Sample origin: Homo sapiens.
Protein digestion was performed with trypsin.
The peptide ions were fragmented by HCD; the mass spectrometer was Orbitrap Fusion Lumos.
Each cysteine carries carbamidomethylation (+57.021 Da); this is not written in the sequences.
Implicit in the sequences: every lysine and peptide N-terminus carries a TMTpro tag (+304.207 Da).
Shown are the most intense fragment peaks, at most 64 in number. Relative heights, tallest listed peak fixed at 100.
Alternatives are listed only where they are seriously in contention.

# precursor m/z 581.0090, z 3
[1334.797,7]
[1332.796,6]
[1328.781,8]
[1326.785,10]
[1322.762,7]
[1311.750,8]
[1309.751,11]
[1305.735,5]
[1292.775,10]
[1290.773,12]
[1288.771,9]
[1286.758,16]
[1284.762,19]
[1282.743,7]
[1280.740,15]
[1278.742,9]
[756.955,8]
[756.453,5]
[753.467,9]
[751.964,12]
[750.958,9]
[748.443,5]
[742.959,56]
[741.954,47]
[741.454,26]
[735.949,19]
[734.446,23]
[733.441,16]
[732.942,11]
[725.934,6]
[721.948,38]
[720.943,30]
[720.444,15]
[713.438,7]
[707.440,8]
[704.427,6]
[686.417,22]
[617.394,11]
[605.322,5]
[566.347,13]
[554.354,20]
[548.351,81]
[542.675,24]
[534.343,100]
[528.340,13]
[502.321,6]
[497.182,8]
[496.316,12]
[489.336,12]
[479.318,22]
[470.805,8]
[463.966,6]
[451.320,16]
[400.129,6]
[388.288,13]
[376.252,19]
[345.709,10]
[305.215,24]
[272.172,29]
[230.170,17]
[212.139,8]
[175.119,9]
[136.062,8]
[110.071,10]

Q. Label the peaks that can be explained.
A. 175.119 = y1; 272.172 = y2; 305.215 = cleaved tag; 376.252 = b1; 470.805 = y5-NH3++; 479.318 = y5++; 489.336 = b2; 548.351 = prec-H3PO4+++; 617.394 = b3; 686.417 = b4-H3PO4

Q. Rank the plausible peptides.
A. ALQS(+79.97)PKRPR, 0.99